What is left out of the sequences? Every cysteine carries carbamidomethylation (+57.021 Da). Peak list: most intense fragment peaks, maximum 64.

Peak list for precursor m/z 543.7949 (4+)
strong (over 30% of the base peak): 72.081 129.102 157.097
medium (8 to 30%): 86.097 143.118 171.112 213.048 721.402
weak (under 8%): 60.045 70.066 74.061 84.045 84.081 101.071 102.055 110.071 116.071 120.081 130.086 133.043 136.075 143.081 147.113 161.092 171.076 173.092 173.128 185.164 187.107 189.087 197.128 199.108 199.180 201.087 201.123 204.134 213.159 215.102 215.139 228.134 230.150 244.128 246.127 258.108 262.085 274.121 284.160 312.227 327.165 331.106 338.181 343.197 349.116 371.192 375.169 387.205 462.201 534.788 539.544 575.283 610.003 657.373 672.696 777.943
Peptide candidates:
1. GVSTCILGATKPEQIKENVK (confidence 0.90)
PTMs: only the fixed ones
Molecular formula: C93H162N26O31S
Calculated mass: 2171.1620 Da
Error: -5.3 ppm
Matched intensity: 83%
Bond coverage: 7 of 19
Protein: Voltage-gated potassium channel protein beta-2 subunit (CNAG_04209, J9VR76)
Organism: Cryptococcus neoformans
Residues the ladder does not order: G1-V2, C5-I6, G8-A9, T10-V19
Fragment ions: a2 (129.102), V immonium (72.081), b2 (157.097), L/I immonium (86.097), int(LG-CO) (143.118), y13^2 (721.402), int(LG) (171.112), C(cam) immonium (133.043), int(ST) (189.087), int(STC) (349.116), y1 (147.113), int(ST-CO) (161.092), y14^2 (777.943), y18^3 (672.696), int(STCI) (462.201), int(CI-CO) (246.127), int(EQI) (371.192), y16^3 (610.003), int(CI) (274.121), P immonium (70.066), int(STC-H2O) (331.106), int(VS) (187.107), int(TC) (262.085), b3 (244.128), K-NH3 immonium (84.081), prec-NH3^4 (539.544), y1^2 (74.061), y1-NH3 (130.086), int(AT) (173.092), E immonium (102.055), int(TCI) (375.169), S immonium (60.045), int(EQ) (258.108), int(TK) (230.150), b4-H2O (327.165), y3-NH3 (343.197), int(CIL) (387.205), y11^2 (657.373), Q immonium (101.071), int(ST-H2O) (171.076), E-H2O immonium (84.045)

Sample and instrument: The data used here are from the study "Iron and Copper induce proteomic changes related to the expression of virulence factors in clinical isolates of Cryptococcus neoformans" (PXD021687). Organism(s): Cryptococcus neoformans VNI. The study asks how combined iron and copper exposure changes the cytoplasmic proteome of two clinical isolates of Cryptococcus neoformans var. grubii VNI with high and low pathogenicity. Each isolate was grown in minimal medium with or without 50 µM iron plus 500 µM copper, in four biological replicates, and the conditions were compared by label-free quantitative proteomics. Sample details: strain: clinical isolate 2807 (VNI); material: cytoplasmic protein extract of yeast cells; medium: minimal medium. Digested with trypsin. The experiment used Q Exactive HF as its mass spectrometer.